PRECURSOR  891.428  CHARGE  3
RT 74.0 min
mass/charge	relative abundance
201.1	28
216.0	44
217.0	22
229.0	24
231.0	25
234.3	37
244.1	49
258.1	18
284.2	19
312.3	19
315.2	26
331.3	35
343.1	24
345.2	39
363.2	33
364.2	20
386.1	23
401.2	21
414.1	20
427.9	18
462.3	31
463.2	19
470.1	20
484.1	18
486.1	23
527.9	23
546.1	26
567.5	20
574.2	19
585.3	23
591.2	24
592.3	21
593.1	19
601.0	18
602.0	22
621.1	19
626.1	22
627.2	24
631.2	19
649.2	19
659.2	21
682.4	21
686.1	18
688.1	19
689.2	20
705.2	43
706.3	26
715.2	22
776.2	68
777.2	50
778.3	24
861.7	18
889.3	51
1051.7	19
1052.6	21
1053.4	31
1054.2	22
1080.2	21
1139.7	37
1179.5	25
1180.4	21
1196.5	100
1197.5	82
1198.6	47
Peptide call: GMSQDTITDLATEIGSYLANEVESK (probable, 90%)
Modifications: none; Chemical formula: C112H182N28O45S; Calculated mass: 2671.2535 Da; Share of listed intensity explained: 39%; Backbone bonds with an ion: 11 of 24; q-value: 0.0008; Source protein: Uncharacterized protein YmfJ (ymfJ, O31768); Protein positions: 25-49; Taxon: Bacillus subtilis
Annotation: y_11 at 1196.5, y_11 isotope at 1197.5, y_7 at 776.2, y_8 at 889.3, y_6 at 705.2, y_2 at 234.3, y_10 at 1139.7, y_3 at 363.2, y_4 at 462.3, y_6 isotope at 706.3, y_11-NH3 at 1179.5, y_5 at 591.2, b_4-H2O at 386.1, b_7-H2O at 715.2, y_9 at 1052.6, y_11-NH3 isotope at 1180.4, b_13^2 at 682.4, y_5-NH3 at 574.2, b_3-H2O at 258.1

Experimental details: The sample comes from Bacillus subtilis subsp. subtilis NCIB 3610 = ATCC 6051 = DSM 10. Conditions of this sample: strain: NCIB 3610; material: pellicle biofilm cells; time: 32 h. The proteins were cleaved with trypsin. MS/MS fragmentation: HCD. MS2 resolution: low (0.5 m/z tolerance).